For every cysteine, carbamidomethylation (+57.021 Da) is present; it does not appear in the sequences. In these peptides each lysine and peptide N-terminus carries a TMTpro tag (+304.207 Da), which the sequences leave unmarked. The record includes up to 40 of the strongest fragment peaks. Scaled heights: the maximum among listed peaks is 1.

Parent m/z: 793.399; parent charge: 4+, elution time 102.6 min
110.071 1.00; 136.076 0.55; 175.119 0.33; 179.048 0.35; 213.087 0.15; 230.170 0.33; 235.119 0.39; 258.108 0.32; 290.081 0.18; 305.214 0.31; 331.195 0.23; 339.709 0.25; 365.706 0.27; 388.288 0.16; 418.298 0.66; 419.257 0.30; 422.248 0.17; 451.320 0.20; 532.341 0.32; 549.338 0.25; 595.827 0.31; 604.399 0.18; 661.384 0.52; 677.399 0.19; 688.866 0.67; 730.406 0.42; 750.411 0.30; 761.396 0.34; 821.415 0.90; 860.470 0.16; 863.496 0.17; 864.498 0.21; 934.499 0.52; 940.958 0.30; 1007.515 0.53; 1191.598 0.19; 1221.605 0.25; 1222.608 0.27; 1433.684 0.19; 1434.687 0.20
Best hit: LNECLQEVYEPDWPGRDEANK
Probability correct: 99%
Could also be: none in contention
Elemental formula: C126[13C]14H214N32[15N]4O45S
Monoisotopic mass: 3169.5636 Da
Matched intensity: 40%
Protein match: Myc box-dependent-interacting protein 1 (BIN1, O00499)
Organism: Homo sapiens
What each peak is:
b4	821.415
y9++	688.866
b1	418.298
Imm-Y	136.076
b5	934.499
b3	661.384
b2	532.341
cleaved tag	305.214
y8++	595.827
y13++	940.958
y1	451.320
b7	1191.598
Likely also present: IMQNTDPHSQEYVEHLKDEAQVCAIIER [z=5] - y1 175.119, b2 549.338, b3 677.399, y6 761.396, y7 860.470, b6 1007.515

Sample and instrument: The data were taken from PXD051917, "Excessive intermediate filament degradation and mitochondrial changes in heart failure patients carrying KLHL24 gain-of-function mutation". The origin of the sample is Homo sapiens. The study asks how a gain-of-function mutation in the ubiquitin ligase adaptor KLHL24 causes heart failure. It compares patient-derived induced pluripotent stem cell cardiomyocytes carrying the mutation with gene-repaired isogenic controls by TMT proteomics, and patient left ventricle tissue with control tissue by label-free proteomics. Digest: trypsin. The spectra come from Orbitrap Exploris 480, and fragmentation was by HCD.